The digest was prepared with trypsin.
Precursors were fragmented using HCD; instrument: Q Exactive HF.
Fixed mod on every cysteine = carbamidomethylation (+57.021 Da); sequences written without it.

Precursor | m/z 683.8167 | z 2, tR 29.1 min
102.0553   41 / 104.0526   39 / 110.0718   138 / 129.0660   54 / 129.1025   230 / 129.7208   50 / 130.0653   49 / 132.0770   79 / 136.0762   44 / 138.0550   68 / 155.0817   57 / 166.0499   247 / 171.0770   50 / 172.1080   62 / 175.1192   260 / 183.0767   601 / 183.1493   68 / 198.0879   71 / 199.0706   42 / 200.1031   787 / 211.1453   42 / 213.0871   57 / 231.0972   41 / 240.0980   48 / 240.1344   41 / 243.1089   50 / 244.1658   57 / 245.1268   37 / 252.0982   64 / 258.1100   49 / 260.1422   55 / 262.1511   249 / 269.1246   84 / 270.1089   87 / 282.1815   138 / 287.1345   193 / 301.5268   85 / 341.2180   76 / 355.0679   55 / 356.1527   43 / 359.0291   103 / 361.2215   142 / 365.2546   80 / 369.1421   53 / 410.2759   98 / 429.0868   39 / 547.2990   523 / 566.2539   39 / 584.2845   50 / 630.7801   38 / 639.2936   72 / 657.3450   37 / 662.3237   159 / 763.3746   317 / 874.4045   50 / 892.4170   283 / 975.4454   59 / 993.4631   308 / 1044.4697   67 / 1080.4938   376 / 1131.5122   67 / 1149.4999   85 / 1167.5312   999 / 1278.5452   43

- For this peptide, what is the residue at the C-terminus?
  The residue is arginine (R).

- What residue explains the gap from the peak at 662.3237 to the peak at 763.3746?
  The step is 101.0509; threonine (T) has residue mass 101.0477 and matches it.

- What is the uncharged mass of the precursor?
  That works out to 1365.619 Da: (m/z − 1.00728) × 2.

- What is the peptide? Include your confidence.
  AQSSTETDWVSR
Reliability: confident

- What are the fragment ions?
  175.1192	y1
262.1511	y2
361.2215	y3
547.2990	y4
662.3237	y5
763.3746	y6
892.4170	y7
993.4631	y8
1080.4938	y9
1167.5312	y10
200.1031	b2
287.1345	b3
245.1268	y2-NH3
874.4045	y7-H2O
975.4454	y8-H2O
639.2936	y11-H2O²⁺
183.0767	b2-NH3
269.1246	b3-H2O
270.1089	b3-NH3
356.1527	b4-H2O
172.1080	a2
213.0871	int(TE-H2O)
231.0972	int(TE)
102.0553	immonium E

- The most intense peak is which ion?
  The signal at m/z 1167.5312 is annotated y10: the last 10 residues (SSTETDWVSR), charge 1+.